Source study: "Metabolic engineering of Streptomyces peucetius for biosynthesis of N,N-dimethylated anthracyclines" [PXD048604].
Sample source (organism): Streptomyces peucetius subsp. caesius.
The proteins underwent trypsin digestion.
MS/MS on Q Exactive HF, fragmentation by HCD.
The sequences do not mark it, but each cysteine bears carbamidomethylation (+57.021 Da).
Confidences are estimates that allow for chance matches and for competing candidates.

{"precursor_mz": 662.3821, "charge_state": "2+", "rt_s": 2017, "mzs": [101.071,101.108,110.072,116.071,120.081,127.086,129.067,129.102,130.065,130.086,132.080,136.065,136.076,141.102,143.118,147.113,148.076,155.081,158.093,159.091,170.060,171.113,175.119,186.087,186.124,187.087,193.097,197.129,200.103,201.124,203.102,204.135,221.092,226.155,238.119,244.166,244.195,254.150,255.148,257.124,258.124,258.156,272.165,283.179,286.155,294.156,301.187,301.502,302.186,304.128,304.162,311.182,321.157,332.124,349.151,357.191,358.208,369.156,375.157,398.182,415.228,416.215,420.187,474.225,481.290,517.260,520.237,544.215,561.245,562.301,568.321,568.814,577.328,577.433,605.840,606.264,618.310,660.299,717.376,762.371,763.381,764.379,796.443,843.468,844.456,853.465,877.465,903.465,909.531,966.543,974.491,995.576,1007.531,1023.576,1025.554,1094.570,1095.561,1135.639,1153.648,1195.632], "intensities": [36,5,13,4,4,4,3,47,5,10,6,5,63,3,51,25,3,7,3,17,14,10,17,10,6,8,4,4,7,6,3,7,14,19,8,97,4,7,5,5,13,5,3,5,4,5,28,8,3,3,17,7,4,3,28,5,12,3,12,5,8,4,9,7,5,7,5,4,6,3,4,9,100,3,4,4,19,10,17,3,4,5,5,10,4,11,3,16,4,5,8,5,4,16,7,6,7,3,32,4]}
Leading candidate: AVPGRPLAFGGPGK, probability 99%
Modifications: none; Chemical formula: C61H98N18O15; Calculated mass: 1322.7459 Da; Precursor mass error: +2.8 ppm; Cleavages seen: 8 of 13; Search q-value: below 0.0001; Residues whose order the peaks leave open: A1-V2, P3-R5, P6-A8
Assignments:
101.11,imm(K)
120.08,imm(F)
129.10,y1-H2O+
130.09,y1-NH3+
143.12,a2+
147.11,y1+
171.11,b2+
186.12,y2-H2O+
204.14,y2+
254.15,int. VPG
283.18,y3-H2O+
301.19,y3+
311.18,int. PGR
358.21,y4+
415.23,y5+
481.29,b5+
562.30,y6+
568.81,y12-NH3++
577.33,y12++
843.47,y9+
909.53,b9+
966.54,b10+
995.58,a11+
1023.58,b11+
1153.65,y12+